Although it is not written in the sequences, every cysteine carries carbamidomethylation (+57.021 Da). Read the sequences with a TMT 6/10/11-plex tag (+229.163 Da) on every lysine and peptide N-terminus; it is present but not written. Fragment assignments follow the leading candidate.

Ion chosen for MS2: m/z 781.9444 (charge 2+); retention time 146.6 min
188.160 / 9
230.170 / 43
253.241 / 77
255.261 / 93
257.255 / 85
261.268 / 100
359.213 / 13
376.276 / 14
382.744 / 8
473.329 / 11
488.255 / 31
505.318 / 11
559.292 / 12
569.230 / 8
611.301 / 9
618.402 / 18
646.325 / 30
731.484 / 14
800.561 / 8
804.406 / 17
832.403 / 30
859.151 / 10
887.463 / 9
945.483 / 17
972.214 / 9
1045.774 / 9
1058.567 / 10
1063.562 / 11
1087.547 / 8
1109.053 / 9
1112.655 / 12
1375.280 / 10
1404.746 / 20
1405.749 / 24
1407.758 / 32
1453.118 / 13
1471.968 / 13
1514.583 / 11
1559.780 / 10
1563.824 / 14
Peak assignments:
m/z 230.170: intact tag
m/z 359.213: b1+
m/z 376.276: y1+
m/z 488.255: b2+
m/z 505.318: y2+
m/z 559.292: b3+
m/z 618.402: y3+
m/z 646.325: b4+
m/z 731.484: y4+
m/z 804.406: a5+
m/z 832.403: b5+
m/z 945.483: b6+
m/z 1058.567: b7+
First choice: EEASWLLEK 0.99
Calculated monoisotopic mass: 1561.8758 Da
Matched intensity: 29%
Observed mass: 1561.874 Da
Order not fixed by the main ion series: none

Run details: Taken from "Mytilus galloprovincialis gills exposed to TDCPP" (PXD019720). This one is from Mytilus galloprovincialis. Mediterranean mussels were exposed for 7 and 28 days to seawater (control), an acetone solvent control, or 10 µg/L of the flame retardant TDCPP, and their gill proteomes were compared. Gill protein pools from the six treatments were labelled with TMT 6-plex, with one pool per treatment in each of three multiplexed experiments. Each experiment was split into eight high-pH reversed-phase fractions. Recorded for this sample: run type: fraction series; material: gills; mixed conditions: control, solvent control (acetone) and TDCPP 10 µg/L at 7 and 28 days; extract: high pH reversed-phase peptide fraction; fraction: fraction 4. Enzyme: trypsin. The instrument used was LTQ Orbitrap Elite.